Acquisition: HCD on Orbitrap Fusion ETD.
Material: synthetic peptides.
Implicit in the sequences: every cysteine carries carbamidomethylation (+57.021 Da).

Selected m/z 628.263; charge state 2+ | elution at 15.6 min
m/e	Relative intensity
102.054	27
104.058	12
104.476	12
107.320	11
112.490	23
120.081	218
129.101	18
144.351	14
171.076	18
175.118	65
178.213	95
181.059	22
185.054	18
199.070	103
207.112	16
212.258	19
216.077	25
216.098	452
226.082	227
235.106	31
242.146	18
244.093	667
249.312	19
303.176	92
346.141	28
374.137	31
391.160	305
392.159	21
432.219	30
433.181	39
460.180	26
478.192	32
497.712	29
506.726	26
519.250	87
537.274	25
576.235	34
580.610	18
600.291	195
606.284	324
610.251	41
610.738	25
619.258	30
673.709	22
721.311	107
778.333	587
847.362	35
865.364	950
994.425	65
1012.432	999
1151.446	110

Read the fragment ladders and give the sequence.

Precursor record: m/z 628.263 | charge 2+ | neutral mass 1254.511 Da.

We read the y series from the C-terminus, starting from water plus a proton (19.018):
y1 175.118: +156.100 = R
y2 303.176: +128.058 = Q
y3 432.219: +129.043 = E
y4 519.250: +87.031 = S
y5 606.284: +87.034 = S
y6 721.311: +115.027 = D
y7 778.333: +57.022 = G
y8 865.364: +87.031 = S
y9 1012.432: +147.068 = F
Step from the last y ion to MH+: 243.09 = possibly D + Q, or E + N, or G + W

From a start of one proton (1.007), the b ions read from the N-terminal end:
b2 244.093: +243.086 = possibly D + Q, or E + N, or G + W
b3 391.160: +147.067 = F
b4 478.192: +87.032 = S

Result: [243.086]FSGDSSEQR, incomplete where a mass is shown.

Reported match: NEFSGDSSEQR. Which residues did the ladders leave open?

NE weighs 243.086, for the gap of 243.086.
Whole peptide: calculated 1254.511 Da, measured 1254.511.

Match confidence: 0.99
Annotated peaks:
- imm(E), 102.054
- imm(F), 120.081
- y1, 175.118
- int FS-CO, 207.112
- a2, 216.098
- b2-H2O, 226.082
- int FS, 235.106
- b2, 244.093
- y2, 303.176
- b3-NH3, 374.137
- b3, 391.160
- y3, 432.219
- y8^2+, 433.181
- b4-H2O, 460.180
- b4, 478.192
- y9-H2O^2+, 497.712
- y4, 519.250
- y5, 606.284
- precursor-H2O^2+, 619.258
- y6, 721.311
- y7, 778.333
- y8, 865.364
- y9-H2O, 994.425
- y9, 1012.432